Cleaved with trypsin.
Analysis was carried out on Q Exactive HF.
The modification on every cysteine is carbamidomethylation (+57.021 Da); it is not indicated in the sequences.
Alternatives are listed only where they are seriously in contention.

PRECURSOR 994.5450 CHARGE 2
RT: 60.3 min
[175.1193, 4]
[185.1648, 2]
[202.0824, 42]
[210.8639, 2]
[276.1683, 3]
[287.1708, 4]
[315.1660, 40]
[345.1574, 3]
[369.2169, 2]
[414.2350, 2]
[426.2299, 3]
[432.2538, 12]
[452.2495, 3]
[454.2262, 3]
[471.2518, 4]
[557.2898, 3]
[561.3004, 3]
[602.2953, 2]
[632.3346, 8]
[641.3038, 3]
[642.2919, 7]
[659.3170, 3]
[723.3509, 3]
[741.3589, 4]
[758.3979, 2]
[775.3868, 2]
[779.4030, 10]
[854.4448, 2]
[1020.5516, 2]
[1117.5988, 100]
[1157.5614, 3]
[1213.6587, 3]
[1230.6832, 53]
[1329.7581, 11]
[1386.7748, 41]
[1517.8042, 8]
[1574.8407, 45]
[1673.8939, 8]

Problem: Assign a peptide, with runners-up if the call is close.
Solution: SNLVGMGVLPLQFAEGVTR, 0.90

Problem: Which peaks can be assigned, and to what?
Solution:
- 175.1193: y1 +R
- 276.1683: y2 +T
- 432.2538: y4 +GV
- 561.3004: y5 +E
- 632.3346: y6 +A
- 779.4030: y7 +F
- 1020.5516: y9 +LQ
- 1117.5988: y10 +P
- 1230.6832: y11 +L
- 1329.7581: y12 +V
- 1386.7748: y13 +G
- 1517.8042: y14 +M
- 1574.8407: y15 +G
- 1673.8939: y16 +V
- 202.0824: b2 +SN
- 315.1660: b3 +L
- 414.2350: b4 +V
- 471.2518: b5 +G
- 602.2953: b6 +M
- 659.3170: b7 +G
- 758.3979: b8 +V
- 1213.6587: y11-NH3
- 454.2262: b5-NH3
- 641.3038: b7-H2O
- 642.2919: b7-NH3
- 741.3589: b8-NH3
- 854.4448: b9-NH3
- 287.1708: a3
- 345.1574: internal-VGMG

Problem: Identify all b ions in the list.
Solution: b2, b3, b4, b5, b6, b7 and b8.

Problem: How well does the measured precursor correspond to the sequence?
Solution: Taking 994.5353 as the calculated m/z, the error equals +9.7 ppm.